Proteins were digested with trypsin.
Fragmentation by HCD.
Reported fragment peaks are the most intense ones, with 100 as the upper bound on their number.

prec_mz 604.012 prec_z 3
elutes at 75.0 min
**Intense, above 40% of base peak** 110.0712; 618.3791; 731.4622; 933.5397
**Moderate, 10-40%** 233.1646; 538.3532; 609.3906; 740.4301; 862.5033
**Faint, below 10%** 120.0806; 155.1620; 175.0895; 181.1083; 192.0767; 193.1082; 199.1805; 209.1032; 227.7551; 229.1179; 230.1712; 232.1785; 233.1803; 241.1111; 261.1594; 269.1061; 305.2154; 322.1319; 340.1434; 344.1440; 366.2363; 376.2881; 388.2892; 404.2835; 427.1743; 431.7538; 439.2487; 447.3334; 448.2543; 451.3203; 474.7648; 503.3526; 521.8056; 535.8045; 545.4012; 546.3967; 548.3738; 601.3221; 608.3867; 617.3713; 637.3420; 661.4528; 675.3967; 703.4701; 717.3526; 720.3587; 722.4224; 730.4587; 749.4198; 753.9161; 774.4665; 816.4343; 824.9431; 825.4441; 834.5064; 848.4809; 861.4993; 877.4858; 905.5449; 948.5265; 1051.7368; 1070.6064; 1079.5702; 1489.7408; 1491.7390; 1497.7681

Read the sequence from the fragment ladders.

For precursor m/z 604.012 and charge 3+: neutral mass 1809.014 Da.

Stepping through the y ions from the C-terminus, beginning from water plus a proton (19.018):
y1 451.3203: +432.3025 = K(+304.21)
y2 538.3532: +87.0329 = S
y3 609.3906: +71.0374 = A
y4 740.4301: +131.0395 = M
y5 877.4858: +137.0557 = H
y6 948.5265: +71.0407 = A
y7 1079.5702: +131.0437 = M
The last y ion falls 730.45 short of MH+, which corresponds to an unresolved gap

b series read N-terminus first; origin at a proton (1.007):
b1 404.2835: +403.2762 = V with the terminal +304.21
b2 503.3526: +99.0691 = V
b3 618.3791: +115.0265 = D
b4 731.4622: +113.0831 = L/I
b5 862.5033: +131.0411 = M
b6 933.5397: +71.0364 = A
b7 1070.6064: +137.0667 = H

The assignment is [+304.2071]-VVDLMAHMASK[+304.2071], and calculation gives its mass as 1809.014 Da. The ladders do not distinguish L from I.

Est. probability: 99%
Annotation:
immonium H 110.0712
b6 933.5397
b4 731.4622
b3 618.3791
y3 609.3906
b5 862.5033
y4 740.4301
y2 538.3532
b1 404.2835
y1 451.3203
b7²⁺ 535.8045
internal HM 269.1061
y5 877.4858
y5²⁺ 439.2487
whole tag 305.2154
internal AH 209.1032
b2 503.3526
internal AH-CO 181.1083
a1 376.2881
internal MAH 340.1434
y6 948.5265
a5 834.5064
b8²⁺ 601.3221
a6 905.5449
a4 703.4701
internal DL 229.1179
y4-H2O 722.4224
b7 1070.6064
internal HM-CO 241.1111
y6²⁺ 474.7648
y7 1079.5702
internal HMAS 427.1743